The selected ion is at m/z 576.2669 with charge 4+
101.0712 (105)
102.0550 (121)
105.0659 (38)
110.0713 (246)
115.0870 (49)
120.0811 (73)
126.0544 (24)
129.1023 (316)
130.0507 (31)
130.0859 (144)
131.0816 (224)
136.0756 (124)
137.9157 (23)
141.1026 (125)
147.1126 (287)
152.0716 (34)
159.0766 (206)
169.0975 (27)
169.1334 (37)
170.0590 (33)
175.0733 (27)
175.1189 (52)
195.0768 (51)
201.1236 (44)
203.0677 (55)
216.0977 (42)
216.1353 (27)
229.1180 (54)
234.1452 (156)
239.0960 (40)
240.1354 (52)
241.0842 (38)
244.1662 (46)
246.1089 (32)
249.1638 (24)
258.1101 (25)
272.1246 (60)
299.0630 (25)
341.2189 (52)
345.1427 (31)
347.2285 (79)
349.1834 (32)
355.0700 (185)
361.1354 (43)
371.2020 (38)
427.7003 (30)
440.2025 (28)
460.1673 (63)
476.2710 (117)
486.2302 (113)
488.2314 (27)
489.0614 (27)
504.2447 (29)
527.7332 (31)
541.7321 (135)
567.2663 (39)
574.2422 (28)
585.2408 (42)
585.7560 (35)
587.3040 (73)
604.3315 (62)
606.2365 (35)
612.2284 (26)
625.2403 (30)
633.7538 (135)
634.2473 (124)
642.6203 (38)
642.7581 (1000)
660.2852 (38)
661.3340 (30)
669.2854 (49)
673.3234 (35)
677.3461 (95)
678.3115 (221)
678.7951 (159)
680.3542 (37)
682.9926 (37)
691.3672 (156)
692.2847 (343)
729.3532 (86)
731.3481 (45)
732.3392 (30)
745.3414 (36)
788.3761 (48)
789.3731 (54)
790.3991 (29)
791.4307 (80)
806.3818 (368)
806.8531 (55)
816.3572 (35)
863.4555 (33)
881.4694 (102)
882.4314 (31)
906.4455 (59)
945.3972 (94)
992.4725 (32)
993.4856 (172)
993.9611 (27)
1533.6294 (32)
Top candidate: K[Carbamidomethyl]ANDESNEHSDVIDSQELSK
Confidence: very weak
Alternative assignments: [Carbamidomethyl]-KANDESNEHSDVIDSQELSK (very weak)
The doubt is over which residue is modified.
Fragment annotation (best match): y1 = 147.1126, y2 = 234.1452, y3 = 347.2285, y4 = 476.2710, y5 = 604.3315, y6 = 691.3672, y7 = 806.3818, b3 = 371.2020, b4 = 486.2302, b7 = 816.3572, b8 = 945.3972, b9²⁺ = 541.7321, b10²⁺ = 585.2408, b11²⁺ = 642.7581, b12²⁺ = 692.2847, y1-H2O = 129.1023, y1-NH3 = 130.0859, y2-H2O = 216.1353, y5-NH3 = 587.3040, y7-H2O = 788.3761, y7-NH3 = 789.3731, b2-NH3 = 240.1354, b2-H2O²⁺ = 120.0811, b11-H2O²⁺ = 633.7538, b11-NH3²⁺ = 634.2473, internal LS = 201.1236, internal SD = 203.0677, internal SQ = 216.0977, internal ID = 229.1180, internal QE = 258.1101, internal SQE = 345.1427, internal ESNE = 460.1673, imm(Q) = 101.0712, imm(E) = 102.0550, imm(H) = 110.0713

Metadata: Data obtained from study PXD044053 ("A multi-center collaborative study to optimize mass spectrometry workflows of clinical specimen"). Origin (species): Homo sapiens. The enzyme used for digestion was trypsin. Fragmented by HCD.